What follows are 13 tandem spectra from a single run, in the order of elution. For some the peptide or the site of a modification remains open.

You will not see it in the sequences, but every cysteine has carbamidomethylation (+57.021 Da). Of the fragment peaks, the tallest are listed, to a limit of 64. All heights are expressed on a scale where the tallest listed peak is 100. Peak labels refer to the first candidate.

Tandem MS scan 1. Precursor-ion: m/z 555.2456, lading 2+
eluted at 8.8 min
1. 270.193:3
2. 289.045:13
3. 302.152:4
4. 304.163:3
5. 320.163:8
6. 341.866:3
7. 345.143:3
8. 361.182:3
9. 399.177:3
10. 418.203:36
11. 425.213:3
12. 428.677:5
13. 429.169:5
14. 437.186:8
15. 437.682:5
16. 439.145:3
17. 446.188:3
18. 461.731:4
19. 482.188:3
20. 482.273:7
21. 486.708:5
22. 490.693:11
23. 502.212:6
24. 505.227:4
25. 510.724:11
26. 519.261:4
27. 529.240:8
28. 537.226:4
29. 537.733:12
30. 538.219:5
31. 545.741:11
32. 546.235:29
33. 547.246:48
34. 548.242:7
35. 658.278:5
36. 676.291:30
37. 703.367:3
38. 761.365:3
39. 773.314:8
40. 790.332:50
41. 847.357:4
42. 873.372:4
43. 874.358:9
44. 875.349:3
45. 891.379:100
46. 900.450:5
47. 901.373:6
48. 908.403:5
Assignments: y2 +ER (304.163) | y3 +G (361.182) | y4 +G (418.203) | y5 +E (547.246) | y6 +E (676.291) | y7 +N (790.332) | y8 +T (891.379) | y8^2 (446.188) | b3 +AFT (320.163) | y5-H2O (529.240) | y6-H2O (658.278) | y7-NH3 (773.314) | y8-H2O (873.372) | y8-NH3 (874.358) | y8-H2O^2 (437.186) | y8-NH3^2 (437.682) | y9-H2O^2 (510.724) | b3-H2O (302.152) | precursor-H2O^2 (546.235) | int. TNE (345.143)
Best match: AFTNEEGGER (almost certain)
Molecular formula: C45H68N14O19 | Precursor mass error: -1.7 ppm | Share of listed intensity explained: 71% | Bonds covered: 7 of 9 | Order not shown by the fragments: A1-F2, E9-R10

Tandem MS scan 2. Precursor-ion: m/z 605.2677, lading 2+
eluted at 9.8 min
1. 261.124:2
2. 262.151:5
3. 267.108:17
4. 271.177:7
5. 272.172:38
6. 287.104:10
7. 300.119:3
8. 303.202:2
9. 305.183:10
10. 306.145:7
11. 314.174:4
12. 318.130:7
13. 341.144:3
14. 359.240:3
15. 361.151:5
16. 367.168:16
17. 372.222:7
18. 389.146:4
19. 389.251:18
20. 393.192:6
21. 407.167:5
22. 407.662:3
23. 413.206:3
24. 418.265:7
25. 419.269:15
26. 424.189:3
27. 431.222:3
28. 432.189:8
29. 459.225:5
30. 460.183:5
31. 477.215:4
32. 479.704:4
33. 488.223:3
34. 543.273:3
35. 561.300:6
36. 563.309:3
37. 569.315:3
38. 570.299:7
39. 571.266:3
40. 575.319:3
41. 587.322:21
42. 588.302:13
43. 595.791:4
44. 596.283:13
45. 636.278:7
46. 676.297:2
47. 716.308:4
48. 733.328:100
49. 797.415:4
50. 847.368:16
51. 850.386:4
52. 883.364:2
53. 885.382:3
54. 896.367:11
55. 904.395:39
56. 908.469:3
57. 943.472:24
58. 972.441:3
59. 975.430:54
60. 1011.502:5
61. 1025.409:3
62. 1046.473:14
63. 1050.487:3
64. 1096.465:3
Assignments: y2 +SR (262.151) | y3 +M (393.192) | y5 +NE (636.278) | y6 +P (733.328) | y6^2 (367.168) | y7 +N (847.368) | y7^2 (424.189) | y8 +G (904.395) | y9 +A (975.430) | y9^2 (488.223) | y10 +A (1046.473) | b3 +YAA (306.145) | b5 +GN (477.215) | y6-NH3 (716.308) | y9-NH3^2 (479.704) | b5-NH3 (460.183) | int. PNE (341.144)
Best match: YAAGNPNEMSR (almost certain)
Molecular formula: C49H76N16O18S | Precursor mass error: -3.0 ppm | Share of listed intensity explained: 46% | Bonds covered: 8 of 10 | Order not shown by the fragments: N7-E8, S10-R11

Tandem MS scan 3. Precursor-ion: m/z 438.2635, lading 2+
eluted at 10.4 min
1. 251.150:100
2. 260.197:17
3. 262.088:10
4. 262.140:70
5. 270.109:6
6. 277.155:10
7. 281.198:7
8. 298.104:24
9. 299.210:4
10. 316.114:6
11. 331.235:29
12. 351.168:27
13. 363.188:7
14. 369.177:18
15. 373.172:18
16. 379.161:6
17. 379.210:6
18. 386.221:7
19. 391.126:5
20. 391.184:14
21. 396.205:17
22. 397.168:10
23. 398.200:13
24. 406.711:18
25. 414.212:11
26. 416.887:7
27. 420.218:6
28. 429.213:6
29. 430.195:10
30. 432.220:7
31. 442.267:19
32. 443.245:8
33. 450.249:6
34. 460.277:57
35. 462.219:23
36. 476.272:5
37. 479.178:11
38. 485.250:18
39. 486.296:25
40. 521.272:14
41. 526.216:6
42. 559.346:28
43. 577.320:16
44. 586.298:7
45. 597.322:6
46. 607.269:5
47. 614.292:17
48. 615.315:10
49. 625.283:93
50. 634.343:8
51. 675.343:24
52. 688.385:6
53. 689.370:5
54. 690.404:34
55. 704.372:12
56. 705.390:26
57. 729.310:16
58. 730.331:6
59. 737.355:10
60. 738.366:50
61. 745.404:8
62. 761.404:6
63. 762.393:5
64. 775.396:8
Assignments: y3 +SEK (363.188) | y4 +L (476.272) | y5 +T (577.320) | y6 +L (690.404) | b3 +GKL (299.210) | b3-H2O (281.198)
Best match: GKLTLSEK (highly likely)
Molecular formula: C38H70N10O13 | Precursor mass error: +0.1 ppm | Share of listed intensity explained: 7% | Bonds covered: 4 of 7 | Order not shown by the fragments: G1-K2, S6-K8
Probably co-isolated: HIYAEDK (2+, m/z 438.21): b2 (251.150) | y2 (262.140) | y3 (391.184) | b3 (414.212) | y4 (462.219) | b4 (485.250) | b5 (614.292) | y5 (625.283) | y6 (738.366)

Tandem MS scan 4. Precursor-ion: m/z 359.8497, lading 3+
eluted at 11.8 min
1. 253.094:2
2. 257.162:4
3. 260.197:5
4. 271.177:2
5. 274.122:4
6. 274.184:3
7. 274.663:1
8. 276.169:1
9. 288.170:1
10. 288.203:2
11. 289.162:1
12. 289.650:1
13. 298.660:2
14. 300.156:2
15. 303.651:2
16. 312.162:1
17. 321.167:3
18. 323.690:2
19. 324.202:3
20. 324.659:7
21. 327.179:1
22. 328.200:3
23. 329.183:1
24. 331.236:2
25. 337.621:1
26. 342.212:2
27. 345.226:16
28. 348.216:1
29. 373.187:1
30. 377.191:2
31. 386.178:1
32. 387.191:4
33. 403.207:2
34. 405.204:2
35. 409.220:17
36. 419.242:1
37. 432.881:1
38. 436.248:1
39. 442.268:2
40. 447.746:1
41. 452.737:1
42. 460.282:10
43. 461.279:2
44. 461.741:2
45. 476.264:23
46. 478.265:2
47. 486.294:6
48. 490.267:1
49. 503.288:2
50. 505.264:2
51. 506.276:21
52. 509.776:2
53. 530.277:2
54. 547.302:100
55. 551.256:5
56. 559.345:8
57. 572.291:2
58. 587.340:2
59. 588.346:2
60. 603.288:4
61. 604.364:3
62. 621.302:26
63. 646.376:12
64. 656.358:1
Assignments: y3 +YAR (409.220) | y4 +Y (572.291) | b2 +FK (276.169)
Best match: FKETYYAR (highly likely)
Molecular formula: C51H72N12O14 | Precursor mass error: -1.7 ppm | Share of listed intensity explained: 6% | Bonds covered: 3 of 7 | Order not shown by the fragments: F1-K2, E3-T4, Y6-R8

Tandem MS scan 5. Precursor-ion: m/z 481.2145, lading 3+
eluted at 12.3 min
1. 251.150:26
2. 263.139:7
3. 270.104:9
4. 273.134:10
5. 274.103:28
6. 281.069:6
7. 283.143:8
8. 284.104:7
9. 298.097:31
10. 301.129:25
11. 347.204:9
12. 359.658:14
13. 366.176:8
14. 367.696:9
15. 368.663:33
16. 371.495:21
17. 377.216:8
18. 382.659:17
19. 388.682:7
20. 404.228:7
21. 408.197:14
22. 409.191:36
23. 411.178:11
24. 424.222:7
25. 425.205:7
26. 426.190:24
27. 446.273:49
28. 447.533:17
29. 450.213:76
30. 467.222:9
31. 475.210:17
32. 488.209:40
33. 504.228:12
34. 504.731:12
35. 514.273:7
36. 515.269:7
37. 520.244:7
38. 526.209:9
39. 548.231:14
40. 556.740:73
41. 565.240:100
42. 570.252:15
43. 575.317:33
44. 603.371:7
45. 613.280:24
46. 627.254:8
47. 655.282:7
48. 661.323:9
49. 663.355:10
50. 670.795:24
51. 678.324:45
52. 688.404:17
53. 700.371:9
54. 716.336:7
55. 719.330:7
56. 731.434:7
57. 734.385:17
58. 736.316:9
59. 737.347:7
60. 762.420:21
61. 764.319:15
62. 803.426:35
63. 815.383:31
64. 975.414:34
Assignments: y4 (450.213) | y5 +D (565.240) | y6 +L (678.324) | y7 +H (815.383) | y7^2 (408.197) | y8 +C (975.414) | y8^2 (488.209) | y9^2 +H (556.740) | y9^3 (371.495) | y10^2 +L (613.280) | y10^3 (409.191) | y11^2 +D (670.795) | y11^3 (447.533) | b4 (467.222) | b5 +C (627.254) | b6 +H (764.319) | b6^2 (382.659) | y9-NH3^2 (548.231) | a6 (736.316) | precursor-H2O^3 (475.210) | int. LH (251.150) | int. HC-CO (270.104) | int. HC (298.097) | int. DLH (366.176) | int. LHC (411.178) | int. DLHC (526.209)
Best match: TDLHCHLDGSMR (almost certain)
Molecular formula: C57H92N20O20S2 | Precursor mass error: -1.5 ppm | Share of listed intensity explained: 58% | Bonds covered: 8 of 11 | Order not shown by the fragments: G9-R12
Probably co-isolated: SADLEVTAR (2+, m/z 481.25): b3 (274.103) | y3 (347.204) | y4 (446.273) | y5 (575.317) | y7 (803.426)

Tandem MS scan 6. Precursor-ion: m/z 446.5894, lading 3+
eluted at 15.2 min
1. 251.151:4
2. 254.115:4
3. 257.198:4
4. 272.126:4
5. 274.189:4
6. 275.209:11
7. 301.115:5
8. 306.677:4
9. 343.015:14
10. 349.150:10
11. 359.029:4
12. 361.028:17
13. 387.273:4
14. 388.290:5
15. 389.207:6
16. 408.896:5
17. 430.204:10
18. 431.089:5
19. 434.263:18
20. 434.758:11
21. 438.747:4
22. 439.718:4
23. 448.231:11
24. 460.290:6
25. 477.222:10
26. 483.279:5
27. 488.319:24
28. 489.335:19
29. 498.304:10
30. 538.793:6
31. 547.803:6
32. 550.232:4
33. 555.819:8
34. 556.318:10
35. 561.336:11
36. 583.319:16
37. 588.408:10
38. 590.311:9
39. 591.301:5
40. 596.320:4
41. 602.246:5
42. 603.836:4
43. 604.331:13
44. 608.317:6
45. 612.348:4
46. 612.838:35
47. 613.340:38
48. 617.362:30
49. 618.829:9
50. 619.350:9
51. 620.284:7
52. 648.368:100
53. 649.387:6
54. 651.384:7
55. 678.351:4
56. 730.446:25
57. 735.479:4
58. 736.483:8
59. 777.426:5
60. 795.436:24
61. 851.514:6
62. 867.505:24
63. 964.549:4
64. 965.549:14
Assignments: y2 +VR (274.189) | y3 +I (387.273) | y4 +T (488.319) | y5 +E (617.362) | y6 +I (730.446) | y7 +H (867.505) | y8^2 +K (498.304) | y9^2 +D (555.819) | y10^2 +N (612.838) | y10^3 (408.896) | b5 (608.317) | y10-H2O^2 (603.836) | y10-NH3^2 (604.331) | b5-H2O (590.311) | y9^2 13C (556.318) | y10^2 13C (613.340)
Best match: INDKHIETIVR (almost certain)
Molecular formula: C58H100N18O18 | Precursor mass error: +0.1 ppm | Share of listed intensity explained: 34% | Bonds covered: 9 of 10 | Order not shown by the fragments: V10-R11
Probably co-isolated: TAAENDFVTLKK (3+, m/z 446.24): y2 (275.209) | y3 (388.290) | y5 (588.408) | b6 (602.246) | y6 (735.479) | y8 (964.549)

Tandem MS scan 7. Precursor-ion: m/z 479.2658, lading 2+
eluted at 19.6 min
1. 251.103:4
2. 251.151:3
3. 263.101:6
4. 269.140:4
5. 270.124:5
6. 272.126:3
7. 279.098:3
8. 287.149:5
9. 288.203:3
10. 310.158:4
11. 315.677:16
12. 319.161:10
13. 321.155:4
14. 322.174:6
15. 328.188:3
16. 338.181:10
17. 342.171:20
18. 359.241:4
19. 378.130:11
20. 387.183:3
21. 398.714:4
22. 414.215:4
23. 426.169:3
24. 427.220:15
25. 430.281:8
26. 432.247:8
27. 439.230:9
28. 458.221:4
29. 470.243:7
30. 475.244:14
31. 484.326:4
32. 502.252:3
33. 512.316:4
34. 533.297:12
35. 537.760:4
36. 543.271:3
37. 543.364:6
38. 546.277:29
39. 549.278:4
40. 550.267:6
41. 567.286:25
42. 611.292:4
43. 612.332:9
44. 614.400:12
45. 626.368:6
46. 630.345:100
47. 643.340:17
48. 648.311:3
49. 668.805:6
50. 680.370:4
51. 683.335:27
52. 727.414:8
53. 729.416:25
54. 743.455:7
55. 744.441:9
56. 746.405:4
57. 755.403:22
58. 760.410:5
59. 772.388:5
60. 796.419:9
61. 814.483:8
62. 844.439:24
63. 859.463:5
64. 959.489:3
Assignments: y3 +DGK (319.161) | y4 +L (432.247) | y5 +T (533.297) | y6 +P (630.345) | y6^2 (315.677) | y7 +V (729.416) | y8 +D (844.439) | b3 +IDV (328.188) | y6-H2O (612.332) | y8-NH3^2 (414.215) | int. PTLD (427.220)
Best match: IDVPTLDGK (almost certain)
Molecular formula: C42H72N10O15 | Precursor mass error: -0.8 ppm | Share of listed intensity explained: 37% | Bonds covered: 6 of 8 | Order not shown by the fragments: D7-K9

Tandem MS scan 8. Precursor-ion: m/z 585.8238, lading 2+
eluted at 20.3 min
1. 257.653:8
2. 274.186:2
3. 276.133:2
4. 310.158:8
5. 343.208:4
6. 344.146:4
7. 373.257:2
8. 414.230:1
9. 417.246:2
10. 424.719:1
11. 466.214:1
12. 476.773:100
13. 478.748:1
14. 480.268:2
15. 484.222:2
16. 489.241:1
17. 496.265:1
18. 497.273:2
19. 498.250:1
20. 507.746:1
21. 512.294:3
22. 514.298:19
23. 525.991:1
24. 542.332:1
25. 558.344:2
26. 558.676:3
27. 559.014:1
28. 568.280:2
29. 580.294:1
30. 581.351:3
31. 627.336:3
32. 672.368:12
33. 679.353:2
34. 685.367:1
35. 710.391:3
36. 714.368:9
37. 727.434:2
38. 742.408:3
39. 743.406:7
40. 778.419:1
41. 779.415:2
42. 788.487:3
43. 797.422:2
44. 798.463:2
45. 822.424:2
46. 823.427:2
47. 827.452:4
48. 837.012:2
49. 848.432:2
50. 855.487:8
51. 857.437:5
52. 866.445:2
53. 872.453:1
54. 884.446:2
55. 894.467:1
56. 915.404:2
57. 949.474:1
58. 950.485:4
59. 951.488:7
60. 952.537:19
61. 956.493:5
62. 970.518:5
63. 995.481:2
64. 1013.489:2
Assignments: y5 (542.332) | y8 +DAE (857.437) | y9 +I (970.518) | b7 (742.408)
Best match: SIIDAELNAPK (highly likely)
Molecular formula: C51H87N13O18 | Precursor mass error: +3.3 ppm | Share of listed intensity explained: 5% | Bonds covered: 4 of 10 | Order not shown by the fragments: S1-I2, D4-E6, N8-K11

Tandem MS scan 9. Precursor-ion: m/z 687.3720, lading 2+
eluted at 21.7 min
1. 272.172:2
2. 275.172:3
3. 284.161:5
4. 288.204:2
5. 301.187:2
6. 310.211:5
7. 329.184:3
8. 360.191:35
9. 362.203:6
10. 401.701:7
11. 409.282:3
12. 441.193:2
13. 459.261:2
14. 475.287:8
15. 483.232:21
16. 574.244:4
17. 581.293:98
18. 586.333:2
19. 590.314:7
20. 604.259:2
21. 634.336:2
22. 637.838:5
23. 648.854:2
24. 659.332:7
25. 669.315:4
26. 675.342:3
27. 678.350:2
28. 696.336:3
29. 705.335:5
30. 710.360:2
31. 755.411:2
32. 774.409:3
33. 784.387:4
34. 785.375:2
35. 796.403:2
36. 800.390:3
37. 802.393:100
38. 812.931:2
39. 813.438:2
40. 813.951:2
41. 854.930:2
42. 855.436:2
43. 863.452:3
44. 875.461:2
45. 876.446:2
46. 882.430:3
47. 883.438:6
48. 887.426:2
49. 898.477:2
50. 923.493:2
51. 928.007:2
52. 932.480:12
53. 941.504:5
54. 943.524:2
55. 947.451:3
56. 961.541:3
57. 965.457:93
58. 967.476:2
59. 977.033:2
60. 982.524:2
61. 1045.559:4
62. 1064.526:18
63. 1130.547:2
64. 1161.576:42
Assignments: y2 +QK (275.172) | y3 +S (362.203) | y4 +L (475.287) | y5 +D (590.314) | y6 +D (705.335) | y7 +P (802.393) | y7^2 (401.701) | y8 +Y (965.457) | y8^2 (483.232) | y9 +V (1064.526) | y10 +P (1161.576) | y10^2 (581.293) | y11^2 +L (637.838) | b3 +VLP (310.211) | b4 +V (409.282) | y7-H2O (784.387) | y8-H2O (947.451) | int. PVY (360.191)
Best match: VLPVYPDDLSQK (almost certain)
Molecular formula: C63H100N14O20 | Precursor mass error: +4.1 ppm | Share of listed intensity explained: 78% | Bonds covered: 10 of 11 | Order not shown by the fragments: Q11-K12
Probably co-isolated: GTGLIGTVESGVQR (2+, m/z 687.37): b4 (329.184) | y6 (675.342) | y7 (774.409) | y8 (875.461) | y9 (932.480) | y10 (1045.559)

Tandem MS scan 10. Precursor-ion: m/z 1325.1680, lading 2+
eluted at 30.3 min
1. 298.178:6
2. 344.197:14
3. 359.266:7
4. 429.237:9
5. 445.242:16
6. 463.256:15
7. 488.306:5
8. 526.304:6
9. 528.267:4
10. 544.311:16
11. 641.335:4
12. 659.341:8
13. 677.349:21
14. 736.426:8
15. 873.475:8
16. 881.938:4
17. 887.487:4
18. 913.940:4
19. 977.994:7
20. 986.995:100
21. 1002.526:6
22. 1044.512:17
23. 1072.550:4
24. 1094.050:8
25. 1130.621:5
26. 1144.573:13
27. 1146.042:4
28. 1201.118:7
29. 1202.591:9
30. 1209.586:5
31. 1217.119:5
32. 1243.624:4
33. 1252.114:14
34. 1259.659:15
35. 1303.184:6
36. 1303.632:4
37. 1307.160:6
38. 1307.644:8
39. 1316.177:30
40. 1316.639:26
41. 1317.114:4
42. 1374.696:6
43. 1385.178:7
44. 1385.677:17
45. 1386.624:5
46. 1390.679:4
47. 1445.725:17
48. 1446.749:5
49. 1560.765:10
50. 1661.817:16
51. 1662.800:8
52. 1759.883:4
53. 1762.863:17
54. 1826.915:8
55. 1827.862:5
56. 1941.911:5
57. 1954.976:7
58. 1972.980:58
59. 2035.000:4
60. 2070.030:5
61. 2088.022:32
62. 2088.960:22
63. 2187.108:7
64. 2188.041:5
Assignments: y3 +LVK (359.266) | y4 +E (488.306) | y6 +TF (736.426) | y7 +H (873.475) | y8 +E (1002.526) | y9 +K (1130.621) | y10 +E (1259.659) | y11 +D (1374.696) | y12 +A (1445.725) | y13 +D (1560.765) | y14 +T (1661.817) | y15 +T (1762.863) | y15^2 (881.938) | y17 +PL (1972.980) | y17^2 (986.995) | y18 +D (2088.022) | y18^2 (1044.512) | y19 +V (2187.108) | y19^2 (1094.050) | y20^2 +T (1144.573) | y21^2 +I (1201.118) | b4 (463.256) | b6 +VD (677.349) | b8 +PL (887.487) | b13 (1390.679) | b20^2 (1146.042) | b21^2 +L (1202.591) | b22^2 +V (1252.114) | y17-H2O (1954.976) | y17-H2O^2 (977.994) | y18-H2O (2070.030) | b3-H2O (344.197) | b4-H2O (445.242) | b5-H2O (544.311) | b6-H2O (659.341) | b22-NH3^2 (1243.624) | precursor-H2O^2 (1316.177) | precursor-NH3^2 (1316.639) | int. ITVD (429.237) | int. PLTTD (528.267)
Best match: FTITVDPLTTDADEKEHTFELVK (about even) / FTLTVDPLTTDADEKEHTFELVK (about even)
Mass alone cannot separate the I and L versions.

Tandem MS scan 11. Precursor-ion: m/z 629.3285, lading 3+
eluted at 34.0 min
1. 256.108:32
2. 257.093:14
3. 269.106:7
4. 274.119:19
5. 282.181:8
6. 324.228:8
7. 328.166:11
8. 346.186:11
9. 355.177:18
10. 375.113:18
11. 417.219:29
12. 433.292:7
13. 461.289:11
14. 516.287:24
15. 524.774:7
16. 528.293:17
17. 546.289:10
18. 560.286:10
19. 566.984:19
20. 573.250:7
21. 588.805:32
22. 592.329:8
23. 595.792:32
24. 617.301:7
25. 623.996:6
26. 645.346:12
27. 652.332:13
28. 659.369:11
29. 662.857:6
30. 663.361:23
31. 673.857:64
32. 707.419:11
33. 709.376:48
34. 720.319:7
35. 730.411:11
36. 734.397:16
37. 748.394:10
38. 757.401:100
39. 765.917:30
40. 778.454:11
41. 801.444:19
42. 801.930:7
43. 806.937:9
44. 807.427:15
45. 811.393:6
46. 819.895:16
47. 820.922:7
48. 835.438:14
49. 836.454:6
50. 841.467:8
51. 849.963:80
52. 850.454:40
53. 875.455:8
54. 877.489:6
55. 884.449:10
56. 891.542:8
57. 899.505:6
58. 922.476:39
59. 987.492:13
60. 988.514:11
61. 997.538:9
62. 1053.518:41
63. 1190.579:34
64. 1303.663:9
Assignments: y3 +GNR (346.186) | y4 +A (417.219) | y5 +V (516.287) | y6 +F (663.361) | y7 +A (734.397) | y8 +T (835.438) | y9 +S (922.476) | y10 +M (1053.518) | y11 +H (1190.579) | y11^2 (595.792) | y12 +I (1303.663) | y12^2 (652.332) | y14^2 +PL (757.401) | y15^2 +V (806.937) | y16^2 +S (850.454) | b2 +WS (274.119) | y14-H2O^2 (748.394) | b2-H2O (256.108) | b3-H2O (355.177) | int. HM (269.106) | int. PLI (324.228) | int. PLIH (461.289) | int. PLIHM (592.329)
Best match: WSVPLIHMSTAFVAGNR (almost certain)
Molecular formula: C86H132N24O22S | Precursor mass error: -1.7 ppm | Share of listed intensity explained: 47% | Bonds covered: 13 of 16 | Order not shown by the fragments: P4-L5, G15-R17

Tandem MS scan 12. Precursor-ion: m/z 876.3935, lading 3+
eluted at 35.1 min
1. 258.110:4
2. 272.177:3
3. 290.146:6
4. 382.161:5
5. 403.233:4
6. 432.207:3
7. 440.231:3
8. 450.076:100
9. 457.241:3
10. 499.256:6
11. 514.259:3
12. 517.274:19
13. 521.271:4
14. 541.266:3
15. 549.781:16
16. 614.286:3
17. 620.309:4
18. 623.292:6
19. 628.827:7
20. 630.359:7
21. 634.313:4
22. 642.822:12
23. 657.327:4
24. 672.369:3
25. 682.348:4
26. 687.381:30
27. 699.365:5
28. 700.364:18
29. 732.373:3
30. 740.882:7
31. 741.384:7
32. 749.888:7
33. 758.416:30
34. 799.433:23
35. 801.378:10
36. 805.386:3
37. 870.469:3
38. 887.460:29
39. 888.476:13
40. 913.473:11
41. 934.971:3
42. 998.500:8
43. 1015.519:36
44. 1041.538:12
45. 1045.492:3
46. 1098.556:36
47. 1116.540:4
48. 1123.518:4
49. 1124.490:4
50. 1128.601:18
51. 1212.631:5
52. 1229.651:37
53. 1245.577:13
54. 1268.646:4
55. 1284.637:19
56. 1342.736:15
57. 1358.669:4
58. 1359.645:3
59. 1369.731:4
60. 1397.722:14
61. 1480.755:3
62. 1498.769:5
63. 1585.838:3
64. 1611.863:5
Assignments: y3 +FSE (382.161) | b4 (432.207) | b7 +PGA (657.327) | b9 +GS (801.378) | b11 +PF (1045.492) | b12 +A (1116.540) | b13 +E (1245.577) | b13^2 (623.292) | b14 +I (1358.669) | b22^2 (1123.518) | b13-H2O^2 (614.286)
Best match: KTDSPGAGSPFAEISDDDIDNLFSE (highly likely)
Molecular formula: C112H167N27O46 | Precursor mass error: +1.1 ppm | Share of listed intensity explained: 9% | Bonds covered: 8 of 24 | Order not shown by the fragments: K1-S4, P5-A7, G8-S9, P10-F11, S15-L22, F23-E25
Probably co-isolated: RVEESVVNQGWITLQEAGINLDR (3+, m/z 876.12): y2 (290.146) | y3 (403.233) | y4 (517.274) | y5 (630.359) | y6 (687.381) | b6 (700.364) | y7 (758.416) | b7 (799.433) | y8 (887.460) | b8 (913.473) | y9 (1015.519) | b9 (1041.538) | b10 (1098.556) | y10 (1128.601) | y11 (1229.651) | b11 (1284.637) | y12 (1342.736) | b12 (1397.722) | b13 (1498.769) | y14 (1585.838) | b14 (1611.863)

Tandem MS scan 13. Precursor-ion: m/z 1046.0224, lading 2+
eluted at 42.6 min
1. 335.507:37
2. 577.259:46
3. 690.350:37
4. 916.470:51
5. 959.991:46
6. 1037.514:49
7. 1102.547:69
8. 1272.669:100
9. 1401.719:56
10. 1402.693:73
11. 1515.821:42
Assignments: y10 (916.470) | y12 +AD (1102.547) | y14 +GL (1272.669) | y15 +E (1401.719) | y19^2 (959.991) | b5 (577.259) | b6 +I (690.350) | precursor-NH3^2 (1037.514)
Best match: GDFKEIEGLADDLGAAVGASR (highly likely)
Molecular formula: C89H143N25O33 | Precursor mass error: +1.1 ppm | Share of listed intensity explained: 75% | Bonds covered: 6 of 20 | Order not shown by the fragments: G1-D2, F3-E5, G8-L9, A10-D11, D12-R21

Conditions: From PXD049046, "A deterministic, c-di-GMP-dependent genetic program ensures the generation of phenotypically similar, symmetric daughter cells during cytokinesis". Sample from Myxococcus xanthus. Proteolysis was carried out with trypsin. The measurements used Orbitrap Exploris 480 as the mass spectrometer and HCD for fragmentation.